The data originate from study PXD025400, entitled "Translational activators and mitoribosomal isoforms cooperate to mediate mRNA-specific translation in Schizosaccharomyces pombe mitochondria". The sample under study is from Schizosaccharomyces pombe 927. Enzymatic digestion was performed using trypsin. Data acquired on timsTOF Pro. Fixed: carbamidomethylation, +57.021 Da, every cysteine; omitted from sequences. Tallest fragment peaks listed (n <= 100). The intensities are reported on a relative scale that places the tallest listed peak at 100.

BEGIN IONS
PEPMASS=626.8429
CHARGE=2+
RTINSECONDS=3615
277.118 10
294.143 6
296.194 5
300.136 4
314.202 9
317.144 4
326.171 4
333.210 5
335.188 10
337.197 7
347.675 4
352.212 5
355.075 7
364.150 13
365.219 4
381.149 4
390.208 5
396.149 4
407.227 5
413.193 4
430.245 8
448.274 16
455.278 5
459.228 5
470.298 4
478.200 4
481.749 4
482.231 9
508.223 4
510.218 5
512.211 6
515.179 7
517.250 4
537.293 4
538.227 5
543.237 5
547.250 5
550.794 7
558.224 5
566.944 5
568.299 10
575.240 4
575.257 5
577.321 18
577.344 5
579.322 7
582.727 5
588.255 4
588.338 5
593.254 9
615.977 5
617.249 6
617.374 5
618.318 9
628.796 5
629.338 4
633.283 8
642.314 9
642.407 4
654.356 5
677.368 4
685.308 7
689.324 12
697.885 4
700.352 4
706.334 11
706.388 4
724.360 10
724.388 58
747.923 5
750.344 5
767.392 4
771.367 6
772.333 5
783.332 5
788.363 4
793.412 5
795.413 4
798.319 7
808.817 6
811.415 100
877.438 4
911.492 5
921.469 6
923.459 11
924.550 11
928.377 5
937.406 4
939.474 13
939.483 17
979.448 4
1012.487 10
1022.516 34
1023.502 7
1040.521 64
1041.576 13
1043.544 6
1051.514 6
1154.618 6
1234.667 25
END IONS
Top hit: VLTQSFELTSK
Probability: 99%
Modified residues: none
Theoretical neutral mass: 1251.6711 Da
Precursor mass error: +0.1 ppm
Explained intensity: 45%
Bonds covered: 7 of 10
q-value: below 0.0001
Protein's organism: Schizosaccharomyces pombe
Precursor neutral mass: 1251.671 Da
Order not shown by the fragments: V1-L2, T9-K11
Peak annotations:
335.188 → y3
448.274 → y4
577.321 → y5
724.388 → y6
811.415 → y7
939.483 → y8
1040.521 → y9
314.202 → b3
706.388 → y6-H2O
793.412 → y7-H2O
921.469 → y8-H2O
1022.516 → y9-H2O
1023.502 → y9-NH3
568.299 → y10-H2O^2+
296.194 → b3-H2O
788.363 → b7-NH3
618.318 → precursor-NH3^2+
277.118 → internal FE
317.144 → internal TQS
364.150 → internal SFE